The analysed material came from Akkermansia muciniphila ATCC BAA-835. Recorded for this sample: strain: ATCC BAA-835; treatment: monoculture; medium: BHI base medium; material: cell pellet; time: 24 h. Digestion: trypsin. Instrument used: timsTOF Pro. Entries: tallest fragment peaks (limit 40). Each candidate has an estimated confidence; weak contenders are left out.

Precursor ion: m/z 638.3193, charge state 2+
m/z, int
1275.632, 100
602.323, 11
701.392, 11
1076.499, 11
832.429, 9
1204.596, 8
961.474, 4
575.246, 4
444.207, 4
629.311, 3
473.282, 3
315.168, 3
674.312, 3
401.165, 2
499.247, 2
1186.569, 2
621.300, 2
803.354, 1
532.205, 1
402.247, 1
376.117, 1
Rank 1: AKDEMVEANLR [firm]
Formula: C52H90N16O19S
Share of listed intensity explained: 96%
Cleavages seen: 8 of 10
Protein: RNA polymerase sigma factor SigA (sigA, B2UM02)
Location: 447-457
Observed mass: 1274.624 Da
Stretches of unproven order: N9-R11
Peak assignments: 402.247 y3 | 473.282 y4 | 602.323 y5 | 701.392 y6 | 832.429 y7 | 961.474 y8 | 1076.499 y9 | 1204.596 y10 | 315.168 b3 | 444.207 b4 | 575.246 b5 | 674.312 b6 | 803.354 b7 | 1186.569 y10-H2O | 629.311 precursor-H2O^2 | 1275.632 precursor | 376.117 internal DEM